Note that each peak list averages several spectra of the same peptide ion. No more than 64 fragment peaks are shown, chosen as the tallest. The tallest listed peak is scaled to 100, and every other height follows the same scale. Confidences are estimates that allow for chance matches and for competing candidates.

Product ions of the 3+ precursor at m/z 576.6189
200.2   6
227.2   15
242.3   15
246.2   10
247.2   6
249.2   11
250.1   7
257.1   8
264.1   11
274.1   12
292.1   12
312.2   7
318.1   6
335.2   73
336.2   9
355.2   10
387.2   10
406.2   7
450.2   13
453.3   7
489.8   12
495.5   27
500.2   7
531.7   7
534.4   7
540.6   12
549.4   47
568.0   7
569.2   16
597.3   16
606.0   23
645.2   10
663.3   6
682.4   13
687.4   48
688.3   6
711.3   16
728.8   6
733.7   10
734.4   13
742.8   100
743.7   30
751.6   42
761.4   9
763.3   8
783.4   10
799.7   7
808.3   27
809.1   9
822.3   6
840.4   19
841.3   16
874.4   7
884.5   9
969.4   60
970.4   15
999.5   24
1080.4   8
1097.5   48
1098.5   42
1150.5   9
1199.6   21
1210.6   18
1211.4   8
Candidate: LLQYIKEENFDC(+57.02)R (near certain)
PTMs: carbamidomethylation on C12
Molecular formula: C76H118N20O24S
Calculated mass: 1726.8349 Da
Source protein: ATP-dependent RNA helicase SrmB (srmB, P21507)
Taxon: Escherichia coli
Order not fixed by the main ion series: C12-R13
Fragment matches:
335.2,y2
450.2,y3
597.3,y4
711.3,y5
840.4,y6
969.4,y7
1097.5,y8
549.4,y8²⁺
1210.6,y9
606.0,y9²⁺
687.4,y10²⁺
751.6,y11²⁺
808.3,y12²⁺
227.2,b2
355.2,b3
318.1,y2-NH3
822.3,y6-H2O
1080.4,y8-NH3
970.4,y7+i
1098.5,y8+i
1211.4,y9+i

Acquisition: Biological source: Escherichia coli. The peptide ions were fragmented by HCD. Fragment masses are of low resolution, good to about 0.5 m/z.